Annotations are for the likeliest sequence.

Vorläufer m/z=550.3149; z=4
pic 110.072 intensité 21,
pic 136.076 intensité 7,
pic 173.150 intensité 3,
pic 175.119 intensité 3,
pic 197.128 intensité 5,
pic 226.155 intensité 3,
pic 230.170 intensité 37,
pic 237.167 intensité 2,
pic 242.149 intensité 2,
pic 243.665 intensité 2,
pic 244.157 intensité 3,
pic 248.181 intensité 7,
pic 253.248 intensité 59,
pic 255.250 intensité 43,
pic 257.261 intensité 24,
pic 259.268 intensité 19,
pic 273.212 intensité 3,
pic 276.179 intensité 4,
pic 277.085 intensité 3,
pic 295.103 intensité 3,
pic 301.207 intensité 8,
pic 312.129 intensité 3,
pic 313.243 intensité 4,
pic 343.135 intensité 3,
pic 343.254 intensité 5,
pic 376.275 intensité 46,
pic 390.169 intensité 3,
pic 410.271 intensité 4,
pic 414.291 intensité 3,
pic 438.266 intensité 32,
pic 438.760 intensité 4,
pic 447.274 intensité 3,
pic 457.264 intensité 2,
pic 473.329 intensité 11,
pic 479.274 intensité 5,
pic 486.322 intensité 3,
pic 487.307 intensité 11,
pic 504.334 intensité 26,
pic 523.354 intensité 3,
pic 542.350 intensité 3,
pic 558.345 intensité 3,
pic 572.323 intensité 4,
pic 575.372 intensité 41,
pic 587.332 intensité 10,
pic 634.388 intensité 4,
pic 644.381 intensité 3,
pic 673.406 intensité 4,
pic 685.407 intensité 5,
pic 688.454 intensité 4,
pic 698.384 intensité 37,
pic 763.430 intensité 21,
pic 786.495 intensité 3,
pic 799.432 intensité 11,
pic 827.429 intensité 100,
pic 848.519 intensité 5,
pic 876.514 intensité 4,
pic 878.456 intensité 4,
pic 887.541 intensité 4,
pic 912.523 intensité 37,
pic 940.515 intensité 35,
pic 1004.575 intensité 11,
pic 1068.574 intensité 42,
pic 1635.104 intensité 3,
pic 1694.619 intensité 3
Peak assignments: 376.275: y1 +K[TMT6plex] | 504.334: y2 +Q | 575.372: y3 +A | 688.454: y4 +I | 301.207: b1 +[TMT6plex]-A | 438.266: b2 +H | 276.179: b3²⁺ +I | 698.384: b4 +M[Oxidation] | 827.429: b5 +E | 940.515: b6 +I | 1068.574: b7 +Q | 486.322: y2-H2O | 487.307: y2-NH3 | 244.157: y2-NH3²⁺ | 558.345: y3-NH3 | 634.388: b4-CH4SO | 763.430: b5-CH4SO | 876.514: b6-CH4SO | 1004.575: b7-CH4SO | 273.212: a1 | 410.271: a2 | 523.354: a3 | 799.432: a5 | 912.523: a6 | 242.149: internal-IQ | 277.085: internal-M[Oxidation]E | 390.169: internal-IM[Oxidation]E | 110.072: H immonium | 230.170: whole tag
Candidate sequences:
- [TMT6plex]-AHIM[Oxidation]EIQINGGTIAQK[TMT6plex]	99%
Modifications: a TMT 6/10/11-plex tag on the N-terminus, oxidation on M4 and a TMT 6/10/11-plex tag on K16
Chemical formula: C90[13C]8H166N24[15N]2O28S
Calculated mass: 2197.2295 Da
Precursor mass error: +0.5 ppm
Explained intensity: 67%
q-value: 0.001
From protein: 60S ribosomal protein L3 (KIW84_065169, A0A9D4WFY5)
Species: Pisum sativum
Observed mass: 2197.230 Da

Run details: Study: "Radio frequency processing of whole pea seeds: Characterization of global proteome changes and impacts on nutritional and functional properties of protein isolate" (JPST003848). Sample organism: Lathyrus oleraceus subsp. oleraceus. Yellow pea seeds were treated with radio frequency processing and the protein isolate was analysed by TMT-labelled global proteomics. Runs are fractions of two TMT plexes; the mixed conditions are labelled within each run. Sample conditions: material: seed protein isolate. For digestion, trypsin was used. Spectra were acquired on Q Exactive.